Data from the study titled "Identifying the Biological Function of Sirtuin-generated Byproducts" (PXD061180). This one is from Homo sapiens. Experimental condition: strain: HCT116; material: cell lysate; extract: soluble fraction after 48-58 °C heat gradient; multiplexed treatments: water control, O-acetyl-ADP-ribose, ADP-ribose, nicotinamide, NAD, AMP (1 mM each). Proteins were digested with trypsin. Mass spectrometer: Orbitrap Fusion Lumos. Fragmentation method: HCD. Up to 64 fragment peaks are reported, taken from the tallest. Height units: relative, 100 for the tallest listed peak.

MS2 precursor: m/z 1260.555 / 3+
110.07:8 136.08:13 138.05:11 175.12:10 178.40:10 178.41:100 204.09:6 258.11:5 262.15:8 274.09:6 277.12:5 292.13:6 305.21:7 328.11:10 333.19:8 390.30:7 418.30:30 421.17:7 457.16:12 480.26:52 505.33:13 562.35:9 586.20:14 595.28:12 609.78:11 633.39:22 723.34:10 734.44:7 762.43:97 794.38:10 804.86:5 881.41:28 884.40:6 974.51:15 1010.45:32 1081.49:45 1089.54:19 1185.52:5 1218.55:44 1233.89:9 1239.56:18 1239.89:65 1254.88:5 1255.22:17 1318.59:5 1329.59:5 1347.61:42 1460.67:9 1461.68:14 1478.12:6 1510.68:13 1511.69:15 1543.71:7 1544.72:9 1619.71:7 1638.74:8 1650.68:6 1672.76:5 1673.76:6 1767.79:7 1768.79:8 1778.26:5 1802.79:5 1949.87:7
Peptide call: [TMTpro]-LSGAEPDDEEYQEFEEM[Oxidation]LEHAESAQDFASR
How sure: 99%
Runners-up: none
Mods: a TMTpro tag on the N-terminus and oxidation on M17; Chemical formula: C154[13C]7H236N38[15N]2O63S; Calculated mass: 3778.6389 Da; Bonds covered: 23 of 29; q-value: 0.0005; From protein: Vacuole membrane protein 1 (VMP1, Q96GC9); Position in protein: 214-243
Peaks accounted for: 110.07 is H immonium, 136.08 is Y immonium, 175.12 is y(1), 258.11 is QE internal, 262.15 is y(2), 277.12 is EF internal, 292.13 is YQ internal, 305.21 is intact tag, 328.11 is PDD internal, 333.19 is y(3), 390.30 is a(1), 418.30 is b(1), 421.17 is EYQ internal, 457.16 is EPDD internal, 480.26 is y(4), 505.33 is b(2), 562.35 is b(3), 586.20 is PDDEE internal, 595.28 is y(5), 609.78 is y(11) 2+, 633.39 is b(4), 723.34 is y(6), 734.44 is a(5), 762.43 is b(5), 794.38 is y(7), 881.41 is y(8), 974.51 is b(7), 1010.45 is y(9), 1081.49 is y(10), 1089.54 is b(8), 1218.55 is y(11), 1254.88 is parent-NH3 3+, 1255.22 is parent-NH3 3+ 13C, 1347.61 is b(10), 1460.67 is y(13), 1461.68 is y(13) 13C, 1510.68 is b(11), 1511.69 is b(11) 13C, 1543.71 is y(14)-CH4SO, 1544.72 is y(14)-CH4SO 13C, 1638.74 is b(12), 1672.76 is y(15)-CH4SO, 1673.76 is y(15)-CH4SO 13C, 1767.79 is b(13), 1768.79 is b(13) 13C